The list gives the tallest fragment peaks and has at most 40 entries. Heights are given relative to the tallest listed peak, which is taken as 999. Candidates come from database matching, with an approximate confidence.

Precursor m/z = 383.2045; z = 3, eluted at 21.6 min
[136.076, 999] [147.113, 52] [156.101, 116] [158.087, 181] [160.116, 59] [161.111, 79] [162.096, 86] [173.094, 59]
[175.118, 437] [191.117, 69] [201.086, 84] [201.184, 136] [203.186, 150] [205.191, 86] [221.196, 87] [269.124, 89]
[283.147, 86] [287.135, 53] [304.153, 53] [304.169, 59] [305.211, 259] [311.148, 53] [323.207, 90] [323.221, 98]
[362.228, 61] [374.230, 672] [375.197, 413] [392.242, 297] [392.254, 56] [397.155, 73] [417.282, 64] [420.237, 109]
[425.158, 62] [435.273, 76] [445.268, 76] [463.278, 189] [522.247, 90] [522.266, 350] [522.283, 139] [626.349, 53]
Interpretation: [+304.2054]-SAYFAER, probability 99%
Chemical formula: C45[13C]7H78N13[15N]O15
Theoretical neutral mass: 1146.5976 Da
Intensity explained: 51%
Bond coverage: 5 of 6
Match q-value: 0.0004
Neutral mass: 1146.592 Da
Peak labels: 175.118 y1 +R; 375.197 y3 +AE; 522.266 y4 +F; 392.242 b1 +[+304.2054]-S; 463.278 b2 +A; 626.349 b3 +Y; 287.135 y2-NH3; 445.268 b2-H2O; 201.086 int. AE; 136.076 imm Y; 305.211 whole tag

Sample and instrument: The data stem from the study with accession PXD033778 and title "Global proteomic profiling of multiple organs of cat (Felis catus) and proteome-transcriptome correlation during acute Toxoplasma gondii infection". Sample organism: Felis catus. Sample details: time: 7 days post-infection. Proteins were subjected to digestion with trypsin. Measurements were performed with TripleTOF 5600 as the instrument.